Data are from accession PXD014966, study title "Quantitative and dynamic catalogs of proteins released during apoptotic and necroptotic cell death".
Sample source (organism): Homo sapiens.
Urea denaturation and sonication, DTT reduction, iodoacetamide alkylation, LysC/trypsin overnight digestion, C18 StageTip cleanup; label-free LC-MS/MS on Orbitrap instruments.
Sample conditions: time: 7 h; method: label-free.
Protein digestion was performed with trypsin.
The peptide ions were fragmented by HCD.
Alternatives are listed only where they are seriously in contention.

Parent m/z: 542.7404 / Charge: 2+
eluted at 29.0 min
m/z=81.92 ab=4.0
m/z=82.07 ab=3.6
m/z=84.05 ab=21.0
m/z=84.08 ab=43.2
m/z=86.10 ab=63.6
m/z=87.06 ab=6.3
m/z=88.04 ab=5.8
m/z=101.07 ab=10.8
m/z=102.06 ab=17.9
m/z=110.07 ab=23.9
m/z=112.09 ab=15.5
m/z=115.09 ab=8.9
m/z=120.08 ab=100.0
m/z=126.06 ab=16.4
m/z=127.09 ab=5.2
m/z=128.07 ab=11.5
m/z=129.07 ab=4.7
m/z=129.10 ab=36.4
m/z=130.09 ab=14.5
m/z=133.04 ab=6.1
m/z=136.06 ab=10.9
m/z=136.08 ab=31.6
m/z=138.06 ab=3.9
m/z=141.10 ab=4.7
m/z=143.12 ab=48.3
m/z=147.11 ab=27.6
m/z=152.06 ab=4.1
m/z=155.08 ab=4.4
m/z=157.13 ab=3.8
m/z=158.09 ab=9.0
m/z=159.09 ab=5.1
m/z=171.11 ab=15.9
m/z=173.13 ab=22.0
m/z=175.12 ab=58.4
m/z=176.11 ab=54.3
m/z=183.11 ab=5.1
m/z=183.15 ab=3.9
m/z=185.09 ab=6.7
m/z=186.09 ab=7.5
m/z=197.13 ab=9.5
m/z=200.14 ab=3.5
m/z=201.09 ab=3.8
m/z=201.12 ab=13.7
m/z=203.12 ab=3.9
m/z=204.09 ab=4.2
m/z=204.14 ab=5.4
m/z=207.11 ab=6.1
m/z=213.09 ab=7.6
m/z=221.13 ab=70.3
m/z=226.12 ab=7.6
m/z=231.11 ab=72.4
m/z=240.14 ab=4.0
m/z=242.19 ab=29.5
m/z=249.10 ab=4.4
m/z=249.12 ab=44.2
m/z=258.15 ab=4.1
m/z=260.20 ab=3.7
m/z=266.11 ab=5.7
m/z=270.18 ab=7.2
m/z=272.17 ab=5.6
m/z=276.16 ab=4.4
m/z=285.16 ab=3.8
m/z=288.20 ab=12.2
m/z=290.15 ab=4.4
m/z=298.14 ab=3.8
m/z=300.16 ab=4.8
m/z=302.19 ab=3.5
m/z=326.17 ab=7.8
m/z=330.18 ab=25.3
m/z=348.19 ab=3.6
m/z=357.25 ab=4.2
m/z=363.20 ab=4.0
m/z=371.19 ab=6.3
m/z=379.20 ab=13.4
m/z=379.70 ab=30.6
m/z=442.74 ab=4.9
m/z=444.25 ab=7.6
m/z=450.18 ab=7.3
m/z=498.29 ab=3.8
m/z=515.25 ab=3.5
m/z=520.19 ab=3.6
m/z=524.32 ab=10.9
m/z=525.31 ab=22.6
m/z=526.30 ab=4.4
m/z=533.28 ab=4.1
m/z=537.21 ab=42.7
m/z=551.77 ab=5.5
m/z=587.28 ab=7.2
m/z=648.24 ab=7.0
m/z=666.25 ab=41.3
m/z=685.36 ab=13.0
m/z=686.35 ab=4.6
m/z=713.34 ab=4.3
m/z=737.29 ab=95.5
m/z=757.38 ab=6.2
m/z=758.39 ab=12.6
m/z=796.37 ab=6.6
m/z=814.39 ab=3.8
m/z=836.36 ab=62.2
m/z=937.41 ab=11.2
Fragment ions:
y1 175.12
y2 290.15
y3 450.18
y4 537.21
y5 666.25
y6 737.29
y7 836.36
y8 937.41
b2 249.12
b3 348.19
y1-NH3 158.09
y4-NH3 520.19
y5-H2O 648.24
b2-H2O 231.11
b3-H2O 330.18
a2 221.13
int VA-CO 143.12
int VA 171.11
int TV-CO 173.13
int TV-H2O 183.11
int AE 201.09
int TV 201.12
int VAE 300.16
Imm-E-H2O 84.05
Imm-D 88.04
Imm-E 102.06
Imm-R-NH3 112.09
Imm-F 120.08
Imm-C(cam) 133.04
Suggested sequence: FTVAESC[+57.0215]DR - very strong
Elemental formula: C44H69N13O17S
Theoretical neutral mass: 1083.4655 Da
Precursor error: +0.7 ppm
Protein match: Transducin-like enhancer protein 3 (TLE3, Q04726)
Location: 20-28
Order not shown by the fragments: none